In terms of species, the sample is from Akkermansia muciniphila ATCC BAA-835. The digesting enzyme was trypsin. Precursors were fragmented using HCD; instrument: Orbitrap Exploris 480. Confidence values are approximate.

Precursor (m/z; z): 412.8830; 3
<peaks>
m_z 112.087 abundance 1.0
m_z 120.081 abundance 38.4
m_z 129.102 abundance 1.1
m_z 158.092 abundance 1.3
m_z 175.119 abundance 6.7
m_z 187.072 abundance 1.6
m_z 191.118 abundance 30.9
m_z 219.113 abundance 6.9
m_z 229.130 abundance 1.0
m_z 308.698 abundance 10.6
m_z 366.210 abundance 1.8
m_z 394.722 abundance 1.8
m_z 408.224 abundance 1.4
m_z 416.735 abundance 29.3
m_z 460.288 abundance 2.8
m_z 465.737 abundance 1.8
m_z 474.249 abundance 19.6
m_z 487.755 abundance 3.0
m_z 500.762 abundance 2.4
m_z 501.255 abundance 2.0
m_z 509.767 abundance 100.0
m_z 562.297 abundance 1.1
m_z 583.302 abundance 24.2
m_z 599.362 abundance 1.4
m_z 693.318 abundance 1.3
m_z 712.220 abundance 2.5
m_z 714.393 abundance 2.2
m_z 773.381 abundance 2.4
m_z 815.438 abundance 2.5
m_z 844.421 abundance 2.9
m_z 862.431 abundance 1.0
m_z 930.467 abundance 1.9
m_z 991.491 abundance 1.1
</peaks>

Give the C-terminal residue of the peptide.
Arginine, symbol R.

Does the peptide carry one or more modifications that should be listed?
No modifications to list.

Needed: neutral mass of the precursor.
By the relation M = (m/z − 1.00728) × 3, M is 1235.627 Da.

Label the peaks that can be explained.
m/z 509.767: y9^2
m/z 120.081: immonium F
m/z 191.118: a2
m/z 416.735: y7^2
m/z 583.302: y10^2
m/z 474.249: y8^2
m/z 308.698: y5^2
m/z 219.113: b2
m/z 175.119: y1
m/z 460.288: y4
m/z 815.438: y7-NH3
m/z 500.762: y9-H2O^2
m/z 714.393: y6-NH3
m/z 501.255: y9-NH3^2
m/z 930.467: y8-NH3
m/z 465.737: y8-NH3^2
m/z 366.210: y6^2
m/z 187.072: int(AD)
m/z 599.362: y5-NH3
m/z 408.224: y7-NH3^2
m/z 158.092: y1-NH3
m/z 991.491: b9
m/z 112.087: immonium R-NH3
m/z 229.130: y2-NH3

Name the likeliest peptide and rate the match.
1) AFADTDRTLAR | high

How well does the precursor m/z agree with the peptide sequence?
m/z calculated: 412.8826. Resulting error: +1.1 ppm.

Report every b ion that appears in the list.
b2 and b9.

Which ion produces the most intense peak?
What appears at m/z 509.767 is y9^2, namely the last 9 residues (ADTDRTLAR), charge 2+.

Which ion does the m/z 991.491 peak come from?
m/z 991.491: b9, the first 9 residues (AFADTDRTL), charge 1+.